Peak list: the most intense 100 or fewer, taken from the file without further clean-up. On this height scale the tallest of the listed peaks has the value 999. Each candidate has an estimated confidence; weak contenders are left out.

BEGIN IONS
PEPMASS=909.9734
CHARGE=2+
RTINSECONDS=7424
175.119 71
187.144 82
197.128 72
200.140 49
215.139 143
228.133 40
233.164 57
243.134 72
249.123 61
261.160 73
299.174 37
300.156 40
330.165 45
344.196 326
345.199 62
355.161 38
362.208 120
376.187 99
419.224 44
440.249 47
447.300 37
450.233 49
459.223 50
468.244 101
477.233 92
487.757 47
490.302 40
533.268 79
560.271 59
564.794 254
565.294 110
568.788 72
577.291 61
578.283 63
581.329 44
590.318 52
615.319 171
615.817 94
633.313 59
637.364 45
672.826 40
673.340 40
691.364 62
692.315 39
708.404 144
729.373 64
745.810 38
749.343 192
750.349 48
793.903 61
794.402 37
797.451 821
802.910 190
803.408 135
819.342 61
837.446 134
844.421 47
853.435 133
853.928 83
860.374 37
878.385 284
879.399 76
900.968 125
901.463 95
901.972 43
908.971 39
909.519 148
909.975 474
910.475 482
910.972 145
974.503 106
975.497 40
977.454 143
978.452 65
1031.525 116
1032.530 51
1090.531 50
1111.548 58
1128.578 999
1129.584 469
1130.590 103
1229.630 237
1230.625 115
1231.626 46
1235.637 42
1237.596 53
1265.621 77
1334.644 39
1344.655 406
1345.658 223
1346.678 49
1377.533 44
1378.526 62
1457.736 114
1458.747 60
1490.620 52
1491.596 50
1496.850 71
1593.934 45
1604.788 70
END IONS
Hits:
* ITFLDTPGHEAFTTLR | very high, 99%
Modifications: none | Calculated mass: 1817.9312 Da | Intensity explained: 67% | Residues the ladder does not order: T13-L15
Annotation: 175.119 -> y1, 187.144 -> a2, 197.128 -> b2-H2O, 215.139 -> b2, 233.164 -> internal FL-CO, 249.123 -> internal TF, 261.160 -> internal FL, 330.165 -> internal LDT, 344.196 -> b3-H2O, 345.199 -> b3-H2O M+1, 362.208 -> b3, 376.187 -> internal FLD, 477.233 -> internal TFLD, 487.757 -> y8 2+, 490.302 -> y4, 564.794 -> y10 2+, 565.294 -> y10 2+ M+1, 590.318 -> b5, 615.319 -> y11 2+, 615.817 -> y11 2+ M+1, 637.364 -> y5, 672.826 -> y12 2+, 691.364 -> b6, 708.404 -> y6, 729.373 -> y13 2+, 793.903 -> y14-H2O 2+, 794.402 -> y14-H2O 2+ M+1, 802.910 -> y14 2+, 803.408 -> y14 2+ M+1, 837.446 -> y7, 844.421 -> y15-H2O 2+, 853.435 -> y15 2+, 900.968 -> prec-H2O 2+, 901.463 -> prec-H2O 2+ M+1, 901.972 -> prec-H2O 2+ M+2, 909.975 -> prec 2+, 910.475 -> prec 2+ M+1, 910.972 -> prec 2+ M+2, 974.503 -> y8, 1031.525 -> y9, 1032.530 -> y9 M+1, 1111.548 -> b10, 1128.578 -> y10, 1129.584 -> y10 M+1, 1130.590 -> y10 M+2, 1229.630 -> y11, 1230.625 -> y11 M+1, 1231.626 -> y11 M+2, 1344.655 -> y12, 1345.658 -> y12 M+1, 1457.736 -> y13, 1458.747 -> y13 M+1, 1604.788 -> y14

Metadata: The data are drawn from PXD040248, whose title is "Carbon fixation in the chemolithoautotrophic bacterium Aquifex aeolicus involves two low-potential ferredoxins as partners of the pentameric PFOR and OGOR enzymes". The sample originates from Aquifex aeolicus. Cells lysed, total soluble and membrane proteins solubilised in 5% SDS, trypsin digested on S-Trap micro columns; nano-LC C18 (EASY-spray) on Q Exactive Plus, top-10 data-dependent acquisition, Proteome Discoverer/Sequest search. Sample details: strain: VF5; material: cells; medium: SME mineral medium with thiosulfate under H2/CO2; time: late exponential phase; extract: total protein extract (5% SDS), S-Trap digestion. Peptides were produced with trypsin as the protease. The data were collected using HCD fragmentation.